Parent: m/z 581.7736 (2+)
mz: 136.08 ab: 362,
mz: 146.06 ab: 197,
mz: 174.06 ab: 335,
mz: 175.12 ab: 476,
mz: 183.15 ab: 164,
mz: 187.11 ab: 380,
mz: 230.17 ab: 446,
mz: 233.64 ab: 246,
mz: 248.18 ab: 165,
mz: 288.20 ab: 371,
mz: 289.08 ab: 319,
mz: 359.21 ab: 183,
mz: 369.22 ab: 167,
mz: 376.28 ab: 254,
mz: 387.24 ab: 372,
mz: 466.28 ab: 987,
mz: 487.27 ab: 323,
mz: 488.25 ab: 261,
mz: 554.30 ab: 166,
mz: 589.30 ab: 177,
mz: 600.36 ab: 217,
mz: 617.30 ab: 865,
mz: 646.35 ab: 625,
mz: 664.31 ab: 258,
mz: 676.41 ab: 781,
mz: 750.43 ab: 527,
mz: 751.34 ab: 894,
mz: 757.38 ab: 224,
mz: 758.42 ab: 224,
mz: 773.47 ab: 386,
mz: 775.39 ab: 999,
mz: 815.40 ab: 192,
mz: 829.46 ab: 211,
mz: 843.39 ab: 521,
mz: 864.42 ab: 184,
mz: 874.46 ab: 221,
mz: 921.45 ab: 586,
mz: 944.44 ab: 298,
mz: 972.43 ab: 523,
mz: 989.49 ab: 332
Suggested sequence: [Acetyl]-MDVETQEIR
Conf.: very strong
Runners-up: nothing close
Molecular formula: C47H79N13O19S
Monoisotopic mass: 1161.5336 Da
Precursor mass error: -0.8 ppm
Share of listed intensity explained: 27%
Observed mass: 1161.533 Da
Fragment ions:
m/z 775.39: y6+
m/z 646.35: y5+
m/z 175.12: y1+
m/z 288.20: y2+
m/z 174.06: b1+
m/z 989.49: y8+
m/z 289.08: b2+
m/z 757.38: y6-H2O+
m/z 874.46: y7+
m/z 146.06: a1+
Looks chimeric with: [TMT6plex]-EEEPEEPPLPPPR/3 at m/z 582.30, with y3+ 369.22, y4+ 466.28, b2+ 488.25, b3+ 617.30, y6+ 676.41, y7+ 773.47, b5+ 843.39, b6+ 972.43

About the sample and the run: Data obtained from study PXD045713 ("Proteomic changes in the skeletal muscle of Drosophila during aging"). The sample was obtained from Drosophila melanogaster. Sample details: run type: fraction series; strain: w1118; material: thorax (skeletal muscle), male; mixed conditions: age 1 week and 8 weeks; fraction: 12. Cleaved with trypsin. Fragment spectra were generated by HCD and measured on Orbitrap Fusion.